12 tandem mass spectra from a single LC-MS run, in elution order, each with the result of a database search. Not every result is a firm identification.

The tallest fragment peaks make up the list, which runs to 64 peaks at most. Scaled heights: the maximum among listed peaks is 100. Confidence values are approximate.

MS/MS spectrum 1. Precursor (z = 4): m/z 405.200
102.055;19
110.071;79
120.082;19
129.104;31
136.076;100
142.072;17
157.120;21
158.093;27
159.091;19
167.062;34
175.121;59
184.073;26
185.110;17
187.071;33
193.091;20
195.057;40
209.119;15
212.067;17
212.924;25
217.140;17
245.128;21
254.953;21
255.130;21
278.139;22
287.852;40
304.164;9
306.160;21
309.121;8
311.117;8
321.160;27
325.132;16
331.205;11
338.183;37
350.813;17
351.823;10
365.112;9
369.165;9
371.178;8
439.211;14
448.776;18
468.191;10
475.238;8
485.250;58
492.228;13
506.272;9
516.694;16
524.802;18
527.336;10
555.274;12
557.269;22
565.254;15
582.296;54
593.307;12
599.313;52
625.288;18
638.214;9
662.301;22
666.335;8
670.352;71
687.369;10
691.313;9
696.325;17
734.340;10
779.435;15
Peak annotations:
m/z 102.055: immonium E
m/z 110.071: immonium H
m/z 136.076: immonium Y
m/z 158.093: y1-NH3
m/z 175.121: y1
m/z 306.160: y2
m/z 369.165: y6-NH3 2+
m/z 492.228: y4
m/z 555.274: b10-NH3 2+
m/z 582.296: b5-NH3
m/z 599.313: b5
m/z 670.352: b6
Suggested sequence: LVRDDAHGVYGEMR [0.90]

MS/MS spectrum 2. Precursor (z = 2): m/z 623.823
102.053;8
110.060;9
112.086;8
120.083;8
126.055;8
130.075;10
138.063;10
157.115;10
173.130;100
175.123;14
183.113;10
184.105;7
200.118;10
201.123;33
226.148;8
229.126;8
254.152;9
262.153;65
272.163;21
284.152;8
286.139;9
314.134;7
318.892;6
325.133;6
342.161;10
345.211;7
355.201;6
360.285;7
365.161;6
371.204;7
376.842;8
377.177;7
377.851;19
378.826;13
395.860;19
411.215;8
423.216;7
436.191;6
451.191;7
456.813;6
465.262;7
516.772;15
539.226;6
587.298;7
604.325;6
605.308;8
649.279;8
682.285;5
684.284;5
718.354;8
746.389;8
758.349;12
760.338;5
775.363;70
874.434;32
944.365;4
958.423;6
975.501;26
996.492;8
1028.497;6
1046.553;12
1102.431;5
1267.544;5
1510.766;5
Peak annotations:
m/z 173.130: a2
m/z 183.113: b2-H2O
m/z 201.123: b2
m/z 254.152: b3-H2O
m/z 262.153: y2
m/z 272.163: b3
m/z 355.201: b4-H2O
m/z 377.177: y3
m/z 718.354: y6
m/z 758.349: y7-NH3
m/z 775.363: y7
m/z 874.434: y8
m/z 975.501: y9
m/z 1028.497: y10-H2O
Suggested sequence: SLATVGNNLDSR [0.99]

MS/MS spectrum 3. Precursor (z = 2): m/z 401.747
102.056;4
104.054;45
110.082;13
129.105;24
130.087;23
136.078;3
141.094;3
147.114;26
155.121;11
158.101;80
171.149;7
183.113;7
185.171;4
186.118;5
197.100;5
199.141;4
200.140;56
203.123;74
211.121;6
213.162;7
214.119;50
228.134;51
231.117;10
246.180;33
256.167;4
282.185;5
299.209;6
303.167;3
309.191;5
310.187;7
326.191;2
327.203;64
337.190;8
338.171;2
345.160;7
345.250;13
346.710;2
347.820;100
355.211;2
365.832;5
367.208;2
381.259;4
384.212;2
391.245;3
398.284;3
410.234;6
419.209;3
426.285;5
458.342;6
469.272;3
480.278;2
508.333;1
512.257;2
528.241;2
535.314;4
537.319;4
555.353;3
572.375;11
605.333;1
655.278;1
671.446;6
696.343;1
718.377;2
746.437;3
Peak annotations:
m/z 104.054: immonium M
m/z 130.087: y1-NH3
m/z 147.114: y1
m/z 203.123: a2
m/z 231.117: b2
m/z 246.180: y2
m/z 327.203: internal VNL
m/z 345.160: b3
m/z 345.250: y3
m/z 458.342: y4
m/z 555.353: y5-NH3
m/z 572.375: y5
m/z 671.446: y6
Suggested sequence: MVNLVVK [0.99]

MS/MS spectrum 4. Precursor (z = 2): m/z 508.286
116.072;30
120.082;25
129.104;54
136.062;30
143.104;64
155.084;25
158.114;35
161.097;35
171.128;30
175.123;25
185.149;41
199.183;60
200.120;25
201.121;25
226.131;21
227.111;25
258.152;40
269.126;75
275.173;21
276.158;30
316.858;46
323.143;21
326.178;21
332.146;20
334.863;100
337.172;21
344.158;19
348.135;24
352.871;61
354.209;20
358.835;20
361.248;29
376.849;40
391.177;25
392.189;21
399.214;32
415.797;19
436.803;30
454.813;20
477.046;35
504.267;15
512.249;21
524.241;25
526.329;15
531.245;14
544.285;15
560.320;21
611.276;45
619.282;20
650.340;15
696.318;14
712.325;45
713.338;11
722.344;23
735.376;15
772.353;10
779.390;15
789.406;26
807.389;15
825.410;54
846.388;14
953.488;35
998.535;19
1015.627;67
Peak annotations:
m/z 129.104: y1-H2O
m/z 199.183: a2
m/z 276.158: y2
m/z 391.177: y3
m/z 504.267: y4
m/z 619.282: y5
m/z 789.406: y7
Suggested sequence: IIAVDIDEK [0.90]

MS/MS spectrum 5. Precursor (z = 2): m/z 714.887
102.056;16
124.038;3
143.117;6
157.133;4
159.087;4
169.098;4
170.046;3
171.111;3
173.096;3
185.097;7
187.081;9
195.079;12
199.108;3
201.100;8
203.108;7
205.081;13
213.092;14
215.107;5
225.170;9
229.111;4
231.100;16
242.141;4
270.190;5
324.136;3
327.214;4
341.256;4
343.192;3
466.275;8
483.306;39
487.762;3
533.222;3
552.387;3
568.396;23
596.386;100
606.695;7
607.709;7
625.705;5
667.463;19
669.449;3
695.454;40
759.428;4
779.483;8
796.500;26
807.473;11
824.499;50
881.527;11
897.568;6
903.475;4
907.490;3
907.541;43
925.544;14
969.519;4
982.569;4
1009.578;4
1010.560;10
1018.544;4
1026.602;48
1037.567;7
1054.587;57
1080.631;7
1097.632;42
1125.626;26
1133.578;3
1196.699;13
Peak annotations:
m/z 143.117: internal AV-CO
m/z 171.111: internal AV
m/z 205.081: y2
m/z 270.190: b2
m/z 466.275: b4-NH3
m/z 483.306: b4
m/z 596.386: b5
m/z 667.463: a6
m/z 695.454: b6
m/z 796.500: a7
m/z 807.473: b7-NH3
m/z 824.499: b7
m/z 907.541: b8-H2O
m/z 925.544: b8
m/z 1037.567: b9-NH3
m/z 1054.587: b9
m/z 1097.632: a10
m/z 1125.626: b10
Suggested sequence: RLVNIVETEAVDA [0.99]

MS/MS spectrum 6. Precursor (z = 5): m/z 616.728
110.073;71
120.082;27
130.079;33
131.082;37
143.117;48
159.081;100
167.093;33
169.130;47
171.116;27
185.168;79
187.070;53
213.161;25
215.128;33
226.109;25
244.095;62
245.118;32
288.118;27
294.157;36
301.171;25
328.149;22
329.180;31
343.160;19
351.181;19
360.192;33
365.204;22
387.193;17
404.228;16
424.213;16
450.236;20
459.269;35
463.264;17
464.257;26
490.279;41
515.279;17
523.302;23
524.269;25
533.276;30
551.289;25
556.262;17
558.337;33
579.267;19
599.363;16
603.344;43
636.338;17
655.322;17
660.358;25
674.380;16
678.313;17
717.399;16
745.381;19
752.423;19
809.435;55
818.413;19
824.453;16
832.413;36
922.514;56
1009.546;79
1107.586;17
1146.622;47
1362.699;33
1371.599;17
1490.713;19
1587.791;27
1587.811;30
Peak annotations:
m/z 110.073: immonium H
m/z 185.168: a2
m/z 213.161: b2
m/z 244.095: internal DAG
m/z 294.157: internal VGH
m/z 343.160: internal VDAG
m/z 351.181: internal GGHV
m/z 360.192: y3
m/z 459.269: y4
m/z 490.279: internal PVVGH
m/z 551.289: y27 5+
m/z 558.337: y5
m/z 752.423: y7
m/z 809.435: y8
m/z 922.514: y9
m/z 1009.546: y10
m/z 1146.622: y11
m/z 1362.699: y13
m/z 1587.791: y15
Suggested sequence: IVDAGIPVVGHIGYTPQSEHSLGGHVVQGR [0.90]

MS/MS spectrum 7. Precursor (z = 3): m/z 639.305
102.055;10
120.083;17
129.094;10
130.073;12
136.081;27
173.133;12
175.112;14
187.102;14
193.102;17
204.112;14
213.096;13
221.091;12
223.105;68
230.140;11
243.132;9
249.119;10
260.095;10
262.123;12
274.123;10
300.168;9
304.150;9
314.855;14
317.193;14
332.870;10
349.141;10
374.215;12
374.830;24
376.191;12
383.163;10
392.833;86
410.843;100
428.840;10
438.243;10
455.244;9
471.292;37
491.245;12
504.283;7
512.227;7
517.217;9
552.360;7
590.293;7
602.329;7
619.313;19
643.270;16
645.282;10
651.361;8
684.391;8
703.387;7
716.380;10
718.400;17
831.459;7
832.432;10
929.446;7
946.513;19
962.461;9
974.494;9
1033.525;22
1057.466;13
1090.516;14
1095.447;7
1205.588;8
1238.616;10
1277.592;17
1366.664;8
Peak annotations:
m/z 102.055: immonium E
m/z 120.083: immonium F
m/z 223.105: a2
m/z 504.283: y4
m/z 619.313: y5
m/z 831.459: y7
m/z 946.513: y8
m/z 1033.525: y9
m/z 1366.664: y12
Suggested sequence: SYEGLEFGSDLVDNSRK [0.90]

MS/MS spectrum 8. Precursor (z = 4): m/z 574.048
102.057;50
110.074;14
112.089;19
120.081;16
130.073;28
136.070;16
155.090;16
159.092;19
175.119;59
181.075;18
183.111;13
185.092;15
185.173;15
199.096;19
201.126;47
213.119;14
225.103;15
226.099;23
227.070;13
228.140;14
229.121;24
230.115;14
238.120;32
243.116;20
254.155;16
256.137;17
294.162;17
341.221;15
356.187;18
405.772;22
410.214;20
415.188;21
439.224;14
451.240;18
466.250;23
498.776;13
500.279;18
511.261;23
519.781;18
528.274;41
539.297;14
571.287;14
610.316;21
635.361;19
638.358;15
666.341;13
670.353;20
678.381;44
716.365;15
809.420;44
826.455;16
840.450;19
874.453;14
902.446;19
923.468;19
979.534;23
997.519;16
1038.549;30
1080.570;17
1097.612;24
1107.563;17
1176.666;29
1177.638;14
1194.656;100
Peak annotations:
m/z 102.057: immonium E
m/z 110.074: immonium H
m/z 112.089: immonium R-NH3
m/z 175.119: y1
m/z 415.188: b4
m/z 498.776: y9 2+
m/z 500.279: a5
m/z 511.261: b5-NH3
m/z 528.274: b5
m/z 610.316: b6-NH3
m/z 678.381: y6-NH3
m/z 809.420: y7-NH3
m/z 826.455: y7
m/z 874.453: y16-H2O 2+
m/z 979.534: y9-NH3
m/z 1080.570: y10-NH3
m/z 1097.612: y10
m/z 1177.638: y11-NH3
m/z 1194.656: y11
Suggested sequence: ATQNLVEVEDPTGLMGGIHRR [0.70]; alternatively RATQNLVEVEDPTGLMGGIHR [0.20]

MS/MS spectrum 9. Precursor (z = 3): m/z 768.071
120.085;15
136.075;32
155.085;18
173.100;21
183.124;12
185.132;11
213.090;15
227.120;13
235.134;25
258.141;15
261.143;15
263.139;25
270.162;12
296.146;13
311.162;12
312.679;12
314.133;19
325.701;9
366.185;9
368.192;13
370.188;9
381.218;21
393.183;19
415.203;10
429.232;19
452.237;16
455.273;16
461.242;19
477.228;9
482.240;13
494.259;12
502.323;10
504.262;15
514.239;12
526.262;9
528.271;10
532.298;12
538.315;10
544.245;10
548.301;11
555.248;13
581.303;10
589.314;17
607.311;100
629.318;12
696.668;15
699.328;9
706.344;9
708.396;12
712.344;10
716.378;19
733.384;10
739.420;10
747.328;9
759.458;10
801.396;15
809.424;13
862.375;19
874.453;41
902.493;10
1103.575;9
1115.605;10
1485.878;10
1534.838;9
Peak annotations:
m/z 136.075: immonium Y
m/z 263.139: b2
m/z 314.133: internal PES
m/z 381.218: y3
m/z 494.259: internal PGIPE
m/z 607.311: y5
m/z 1103.575: b10
Suggested sequence: VYEAIVKGENIPDPGIPESFK [0.90]

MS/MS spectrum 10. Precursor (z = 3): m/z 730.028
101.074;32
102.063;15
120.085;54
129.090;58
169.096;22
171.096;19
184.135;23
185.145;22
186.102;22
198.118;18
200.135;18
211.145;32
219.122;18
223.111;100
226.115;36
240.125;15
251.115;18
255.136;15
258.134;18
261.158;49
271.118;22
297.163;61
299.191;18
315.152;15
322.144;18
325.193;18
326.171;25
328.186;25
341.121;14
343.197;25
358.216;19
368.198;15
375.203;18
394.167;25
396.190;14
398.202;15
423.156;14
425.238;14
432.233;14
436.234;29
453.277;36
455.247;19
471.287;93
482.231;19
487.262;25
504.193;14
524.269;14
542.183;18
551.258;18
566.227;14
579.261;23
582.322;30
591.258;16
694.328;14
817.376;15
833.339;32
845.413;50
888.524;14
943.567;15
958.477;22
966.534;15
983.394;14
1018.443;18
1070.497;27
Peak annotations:
m/z 223.111: a2
m/z 261.158: y2
m/z 328.186: internal VID
m/z 423.156: b4
m/z 453.277: y4-H2O
m/z 471.287: y4
m/z 482.231: internal PAQNA
m/z 582.322: y5-NH3
m/z 833.339: b8
m/z 845.413: y7
Suggested sequence: SYGDPAQNAGGLVIDMQPLNK [0.90]

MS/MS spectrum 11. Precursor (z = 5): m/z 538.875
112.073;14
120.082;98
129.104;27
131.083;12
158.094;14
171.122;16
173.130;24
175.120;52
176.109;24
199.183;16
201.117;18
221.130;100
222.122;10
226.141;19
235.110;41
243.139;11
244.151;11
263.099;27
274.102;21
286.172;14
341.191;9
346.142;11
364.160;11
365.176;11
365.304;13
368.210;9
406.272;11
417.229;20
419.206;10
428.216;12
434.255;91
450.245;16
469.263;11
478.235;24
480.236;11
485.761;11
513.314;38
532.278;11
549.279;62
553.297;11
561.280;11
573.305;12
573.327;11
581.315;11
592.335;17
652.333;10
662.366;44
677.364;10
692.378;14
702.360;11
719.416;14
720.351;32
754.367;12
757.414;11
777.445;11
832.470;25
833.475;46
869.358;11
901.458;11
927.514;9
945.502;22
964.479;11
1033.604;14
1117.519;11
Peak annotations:
m/z 120.082: immonium F
m/z 158.094: y1-NH3
m/z 175.120: y1
m/z 221.130: a2
m/z 274.102: internal GES
m/z 346.142: b3-H2O
m/z 417.229: y3-NH3
m/z 434.255: y3
m/z 549.279: y4
m/z 581.315: y10 2+
m/z 662.366: y5
m/z 832.470: y7
Suggested sequence: TFDFEPKDHLELGESLGLIDMKR [0.90]

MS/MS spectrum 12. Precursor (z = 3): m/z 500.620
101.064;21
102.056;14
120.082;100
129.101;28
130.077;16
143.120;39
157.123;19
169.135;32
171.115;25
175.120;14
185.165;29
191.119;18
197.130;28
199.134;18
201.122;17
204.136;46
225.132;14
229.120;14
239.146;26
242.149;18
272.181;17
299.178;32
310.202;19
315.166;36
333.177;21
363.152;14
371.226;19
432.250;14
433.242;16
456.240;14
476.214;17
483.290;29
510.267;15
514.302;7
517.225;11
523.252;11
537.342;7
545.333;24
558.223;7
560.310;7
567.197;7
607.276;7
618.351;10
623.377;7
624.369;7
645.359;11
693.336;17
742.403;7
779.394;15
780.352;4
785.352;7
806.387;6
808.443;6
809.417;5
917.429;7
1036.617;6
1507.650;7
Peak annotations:
m/z 102.056: immonium E
m/z 120.082: immonium F
m/z 143.120: a2
m/z 171.115: b2
m/z 204.136: y2
m/z 315.166: y3-H2O
m/z 333.177: y3
m/z 371.226: y7 2+
m/z 432.250: y4
m/z 476.214: internal QAFE
m/z 483.290: b5
m/z 545.333: y5
Suggested sequence: LGIQAFEPVLVEGK [0.99]

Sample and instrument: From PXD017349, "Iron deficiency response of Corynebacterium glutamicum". Sample from Corynebacterium glutamicum ATCC 13032. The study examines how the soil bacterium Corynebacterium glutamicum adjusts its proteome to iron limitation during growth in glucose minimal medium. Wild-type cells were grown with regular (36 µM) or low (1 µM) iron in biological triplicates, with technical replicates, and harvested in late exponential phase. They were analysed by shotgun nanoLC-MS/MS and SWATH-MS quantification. Conditions of this sample: strain: ATCC 13032; genotype: wild type; material: cells; medium: glucose minimal medium; time: late exponential phase; treatment: regular iron; dose: 36 µM iron. The protease here was trypsin. Run on TripleTOF 6600.